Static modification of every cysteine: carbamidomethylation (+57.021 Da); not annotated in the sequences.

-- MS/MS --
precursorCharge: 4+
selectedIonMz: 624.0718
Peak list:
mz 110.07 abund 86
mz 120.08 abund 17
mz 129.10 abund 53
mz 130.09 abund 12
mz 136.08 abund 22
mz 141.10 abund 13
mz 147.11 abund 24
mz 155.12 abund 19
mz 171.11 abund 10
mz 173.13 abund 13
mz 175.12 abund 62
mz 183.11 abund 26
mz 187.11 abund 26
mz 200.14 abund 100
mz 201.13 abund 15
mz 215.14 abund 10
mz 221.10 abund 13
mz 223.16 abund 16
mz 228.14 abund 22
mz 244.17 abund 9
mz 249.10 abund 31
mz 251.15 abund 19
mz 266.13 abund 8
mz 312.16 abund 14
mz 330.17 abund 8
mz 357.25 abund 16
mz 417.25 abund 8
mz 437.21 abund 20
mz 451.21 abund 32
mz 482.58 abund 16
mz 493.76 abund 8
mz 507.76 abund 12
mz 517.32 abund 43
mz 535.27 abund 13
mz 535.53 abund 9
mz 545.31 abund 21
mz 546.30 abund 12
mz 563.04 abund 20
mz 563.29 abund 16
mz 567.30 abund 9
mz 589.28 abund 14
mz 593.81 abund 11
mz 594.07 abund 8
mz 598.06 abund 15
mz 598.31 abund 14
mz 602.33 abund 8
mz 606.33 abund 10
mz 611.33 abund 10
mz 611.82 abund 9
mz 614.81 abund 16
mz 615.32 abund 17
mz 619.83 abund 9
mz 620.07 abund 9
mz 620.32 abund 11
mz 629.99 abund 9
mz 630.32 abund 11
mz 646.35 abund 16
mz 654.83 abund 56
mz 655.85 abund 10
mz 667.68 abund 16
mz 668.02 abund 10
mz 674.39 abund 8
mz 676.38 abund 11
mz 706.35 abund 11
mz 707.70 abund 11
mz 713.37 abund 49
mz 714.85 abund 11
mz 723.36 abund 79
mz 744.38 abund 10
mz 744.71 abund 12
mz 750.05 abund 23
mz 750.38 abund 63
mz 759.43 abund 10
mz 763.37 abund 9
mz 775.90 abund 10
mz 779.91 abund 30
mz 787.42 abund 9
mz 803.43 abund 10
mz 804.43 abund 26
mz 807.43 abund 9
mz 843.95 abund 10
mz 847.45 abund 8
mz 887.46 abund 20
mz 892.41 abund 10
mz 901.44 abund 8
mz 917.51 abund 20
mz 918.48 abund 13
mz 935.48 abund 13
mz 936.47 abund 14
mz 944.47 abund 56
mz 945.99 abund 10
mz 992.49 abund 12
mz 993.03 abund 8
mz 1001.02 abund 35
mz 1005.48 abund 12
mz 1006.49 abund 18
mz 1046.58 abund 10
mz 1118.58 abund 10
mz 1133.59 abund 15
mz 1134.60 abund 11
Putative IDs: {"NIQHLNSQIHSFRDEKELER": "99%"}
Monoisotopic mass: 2492.2520 Da
Mass error: +2.4 ppm
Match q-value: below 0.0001
Precursor neutral mass: 2492.258 Da
Peaks accounted for: H immonium 110.07 | F immonium 120.08 | y1 175.12 | a2 200.14 | int(HL-CO) 223.16 | b2 228.14 | int(HL) 251.15 | int(QH) 266.13 | y3 417.25 | y11+++ 482.58 | y17++++ 535.27 | y4 546.30 | y18++++ 567.30 | y9++ 611.33 | y15+++ 629.99 | y10++ 654.83 | y16+++ 667.68 | y5 674.39 | y17+++ 713.37 | y11-NH3++ 714.85 | y11++ 723.36 | y12++ 779.91 | y6 803.43 | b7 807.43 | y14++ 887.46 | y7-NH3 901.44 | b8 935.48 | y15++ 944.47 | y16-NH3++ 992.49 | y16++ 1001.02 | y18++ 1133.59

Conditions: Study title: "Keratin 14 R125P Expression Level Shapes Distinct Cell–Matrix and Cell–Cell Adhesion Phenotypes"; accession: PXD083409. The sample originates from Homo sapiens. Sample conditions: material: integrin adhesion complexes from keratinocytes; time: 72 h culture; extract: DTBP-crosslinked integrin adhesion complex isolation, in-gel trypsin digestion. Digestion protease: trypsin. Acquired on Q Exactive HF.